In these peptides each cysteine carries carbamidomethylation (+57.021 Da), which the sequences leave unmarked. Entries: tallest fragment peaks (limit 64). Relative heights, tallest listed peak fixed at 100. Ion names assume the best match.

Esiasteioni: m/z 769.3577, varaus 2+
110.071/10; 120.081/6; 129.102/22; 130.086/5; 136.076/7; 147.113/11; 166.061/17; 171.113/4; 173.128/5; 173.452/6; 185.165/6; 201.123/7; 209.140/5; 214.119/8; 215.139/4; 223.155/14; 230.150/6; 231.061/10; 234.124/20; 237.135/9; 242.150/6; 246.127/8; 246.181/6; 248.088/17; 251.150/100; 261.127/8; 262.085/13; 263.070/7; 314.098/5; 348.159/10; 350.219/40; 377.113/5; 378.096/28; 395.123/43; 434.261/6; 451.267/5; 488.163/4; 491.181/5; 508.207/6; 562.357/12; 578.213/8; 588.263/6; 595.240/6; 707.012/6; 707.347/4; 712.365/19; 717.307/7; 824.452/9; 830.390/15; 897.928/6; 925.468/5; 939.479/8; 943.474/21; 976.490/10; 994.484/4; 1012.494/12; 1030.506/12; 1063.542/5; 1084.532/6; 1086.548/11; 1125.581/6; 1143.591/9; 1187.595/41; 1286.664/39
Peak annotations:
248.088	y2
395.123	y3
508.207	y4
595.240	y5
230.150	b2
588.263	b5
717.307	b6
830.390	b7
943.474	b8
1030.506	b9
1143.591	b10
231.061	y2-17
377.113	y3-18
378.096	y3-17
491.181	y4-17
578.213	y5-17
925.468	b8-18
1012.494	b9-18
1125.581	b10-18
348.159	int(SIM(+15.99))
488.163	int(DNEE)
Candidate sequences:
#1 TKDNEELLSIM(+15.99)ND: almost certain
Calculated monoisotopic mass: 1536.6978 Da; Mass error: +2.0 ppm; Explained intensity: 30%; Bond coverage: 8 of 12; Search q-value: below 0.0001; Protein: Transcription termination factor Rho (rho, A0AA86AJW6); Residues: 459-471; Measured neutral mass: 1536.701 Da; Stretches of unproven order: T1-K2, D3-E5, N12-D13
Likely co-fragmented peptide: LHVTFDFDKSTVK/2 at m/z 768.91, with y1 147.113, y2 246.181, b2 251.150, b3 350.219, y4 434.261, b4 451.267, y5 562.357, y7 824.452, y8 939.479, y9 1086.548, y10 1187.595, y11 1286.664

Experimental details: Species in the dataset: Sulfurospirillum multivorans and Sulfurospirillum cavolei NBRC 109482. The sample: material: cells; extract: crude extract, short SDS gel cleanup. The proteins had been digested by trypsin. Fragment spectra were generated by HCD and measured on Orbitrap Fusion.